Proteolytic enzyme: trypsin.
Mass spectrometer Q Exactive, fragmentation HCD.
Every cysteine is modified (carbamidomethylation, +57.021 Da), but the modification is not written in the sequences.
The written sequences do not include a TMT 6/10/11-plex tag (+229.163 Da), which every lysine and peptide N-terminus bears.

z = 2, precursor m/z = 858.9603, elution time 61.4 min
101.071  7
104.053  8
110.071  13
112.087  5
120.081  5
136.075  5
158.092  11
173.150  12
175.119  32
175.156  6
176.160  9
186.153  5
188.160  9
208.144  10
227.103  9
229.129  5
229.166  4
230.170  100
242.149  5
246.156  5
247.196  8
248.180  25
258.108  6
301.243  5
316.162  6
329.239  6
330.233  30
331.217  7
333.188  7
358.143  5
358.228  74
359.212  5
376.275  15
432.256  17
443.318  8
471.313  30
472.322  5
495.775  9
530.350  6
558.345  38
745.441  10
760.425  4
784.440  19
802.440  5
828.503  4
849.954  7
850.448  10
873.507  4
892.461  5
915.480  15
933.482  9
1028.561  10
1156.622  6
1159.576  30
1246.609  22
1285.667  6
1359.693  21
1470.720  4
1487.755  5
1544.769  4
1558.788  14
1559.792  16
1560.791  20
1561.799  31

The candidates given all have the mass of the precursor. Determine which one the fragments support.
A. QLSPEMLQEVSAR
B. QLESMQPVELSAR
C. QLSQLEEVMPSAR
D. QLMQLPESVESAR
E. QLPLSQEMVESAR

A. Compare the matched b and y ions: 17 for A, 7 for B, 10 for C, 8 for D and 8 for E.

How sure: 99%
Explained peaks: 175.119 y_1 +R | 246.156 y_2 +A | 333.188 y_3 +S | 432.256 y_4 +V | 802.440 y_7 +LQE | 933.482 y_8 +M | 1159.576 y_10 +PE | 1246.609 y_11 +S | 1359.693 y_12 +L | 358.228 b_1 +Q | 471.313 b_2 +L | 558.345 b_3 +S | 784.440 b_5 +PE | 915.480 b_6 +M | 1028.561 b_7 +L | 1156.622 b_8 +Q | 1285.667 b_9 +E | 158.092 y_1-17 | 229.129 y_2-17 | 316.162 y_3-17 | 330.233 a_1 | 443.318 a_2 | 530.350 a_3 | 849.954 parent-18^2 | 850.448 parent-17^2 | 227.103 internal-PE | 242.149 internal-LQ | 258.108 internal-QE | 358.143 internal-PEM | 101.071 imm(Q) | 104.053 imm(M) | 112.087 imm(R-17) | 230.170 tag ion